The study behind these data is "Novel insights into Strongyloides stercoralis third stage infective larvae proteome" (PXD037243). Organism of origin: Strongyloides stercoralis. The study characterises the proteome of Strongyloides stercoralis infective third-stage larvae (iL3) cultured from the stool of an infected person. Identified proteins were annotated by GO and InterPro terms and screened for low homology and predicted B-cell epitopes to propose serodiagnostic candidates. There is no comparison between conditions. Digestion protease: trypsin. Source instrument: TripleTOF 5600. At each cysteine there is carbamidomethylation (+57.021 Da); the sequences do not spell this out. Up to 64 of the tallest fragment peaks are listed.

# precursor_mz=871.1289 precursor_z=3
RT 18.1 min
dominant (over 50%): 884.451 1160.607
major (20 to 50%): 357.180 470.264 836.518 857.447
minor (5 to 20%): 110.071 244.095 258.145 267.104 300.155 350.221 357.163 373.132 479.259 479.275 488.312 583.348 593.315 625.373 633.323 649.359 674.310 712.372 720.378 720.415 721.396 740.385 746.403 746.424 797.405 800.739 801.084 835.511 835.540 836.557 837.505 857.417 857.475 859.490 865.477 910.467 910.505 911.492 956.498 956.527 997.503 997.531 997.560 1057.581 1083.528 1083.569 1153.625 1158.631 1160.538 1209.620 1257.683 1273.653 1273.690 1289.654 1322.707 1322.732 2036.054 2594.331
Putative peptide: VIHENFGIIEGLMTTVHATTATQK (0.99)
Mods: none | Molecular formula: C115H187N31O36S | Backbone bonds with an ion: 14 of 23 | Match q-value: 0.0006 | Source protein: Glyceraldehyde-3-phosphate dehydrogenase (A0A913IEG1) | Organism: Strongyloides stercoralis | Observed mass: 2610.365 Da
Peak identities: 1160.607 (b22-NH3++), 857.447 (y8), 350.221 (b3), 110.071 (imm. H), 910.467 (b8), 1289.654 (y12), 1158.631 (y11), 797.405 (b7), 649.359 (y6), 720.378 (y7), 721.396 (y14-H2O++), 1209.620 (b11), 956.527 (y9), 740.385 (b6), 258.145 (y2-NH3), 1322.707 (b12), 593.315 (b5), 1057.581 (y10), 479.259 (b4)